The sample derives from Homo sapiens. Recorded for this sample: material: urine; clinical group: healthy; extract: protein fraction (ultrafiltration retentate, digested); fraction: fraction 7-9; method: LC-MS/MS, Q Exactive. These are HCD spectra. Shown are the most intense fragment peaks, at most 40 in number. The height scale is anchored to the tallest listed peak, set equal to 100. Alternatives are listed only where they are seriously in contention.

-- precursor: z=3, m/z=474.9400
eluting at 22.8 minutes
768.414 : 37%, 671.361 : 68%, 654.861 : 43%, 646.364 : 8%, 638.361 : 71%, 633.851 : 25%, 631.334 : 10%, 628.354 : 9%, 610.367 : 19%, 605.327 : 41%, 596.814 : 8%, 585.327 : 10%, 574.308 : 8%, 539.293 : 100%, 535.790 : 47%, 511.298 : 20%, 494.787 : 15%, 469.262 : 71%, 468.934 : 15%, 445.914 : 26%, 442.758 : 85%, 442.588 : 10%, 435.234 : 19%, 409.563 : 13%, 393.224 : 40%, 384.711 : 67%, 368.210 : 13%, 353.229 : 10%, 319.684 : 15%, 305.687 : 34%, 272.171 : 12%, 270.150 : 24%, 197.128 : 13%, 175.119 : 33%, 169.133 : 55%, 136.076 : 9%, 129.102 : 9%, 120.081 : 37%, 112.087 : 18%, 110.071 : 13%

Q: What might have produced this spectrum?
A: PVRGEVPPRYPR, 90%

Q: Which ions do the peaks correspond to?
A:
| m/z | ion |
|---|---|
| 175.119 | y1 |
| 272.171 | y2 |
| 435.234 | y3 |
| 393.224 | y6^2+ |
| 442.758 | y7^2+ |
| 535.790 | y9^2+ |
| 409.563 | y10^3+ |
| 442.588 | y11^3+ |
| 197.128 | b2 |
| 353.229 | b3 |
| 539.293 | b5 |
| 270.150 | b5^2+ |
| 638.361 | b6 |
| 319.684 | b6^2+ |
| 368.210 | b7^2+ |
| 494.787 | b9^2+ |
| 574.308 | y4-17 |
| 671.361 | y5-17 |
| 768.414 | y6-17 |
| 384.711 | y6-17^2+ |
| 605.327 | y10-17^2+ |
| 654.861 | y11-17^2+ |
| 169.133 | a2 |
| 511.298 | a5 |
| 610.367 | a6 |
| 468.934 | p-18^3+ |
| 469.262 | p-17^3+ |
| 112.087 | R-17 immonium |
| 136.076 | Y immonium |